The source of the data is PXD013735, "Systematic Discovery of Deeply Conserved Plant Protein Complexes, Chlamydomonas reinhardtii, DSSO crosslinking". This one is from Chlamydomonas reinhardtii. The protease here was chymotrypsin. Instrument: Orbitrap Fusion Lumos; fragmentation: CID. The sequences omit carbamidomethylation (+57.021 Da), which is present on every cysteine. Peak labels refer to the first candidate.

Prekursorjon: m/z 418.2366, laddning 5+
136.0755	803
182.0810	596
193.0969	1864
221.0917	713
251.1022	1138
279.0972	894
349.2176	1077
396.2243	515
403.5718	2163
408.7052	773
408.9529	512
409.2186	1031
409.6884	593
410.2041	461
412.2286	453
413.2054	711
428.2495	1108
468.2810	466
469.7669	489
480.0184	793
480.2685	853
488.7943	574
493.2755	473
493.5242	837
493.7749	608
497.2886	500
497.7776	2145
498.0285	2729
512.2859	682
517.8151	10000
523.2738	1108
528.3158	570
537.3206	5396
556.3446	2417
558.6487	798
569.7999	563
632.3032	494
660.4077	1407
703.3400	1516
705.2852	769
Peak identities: [(558.6487, "y15+++"), (497.2886, "b10++"), (396.2243, "b4-H2O"), (493.2755, "b5-H2O")]
Best candidate: VAKDPSGKPINVLEQHIKN
Confidence in the match: weak, 45%
Not ruled out: none
Precursor neutral mass: 2086.147 Da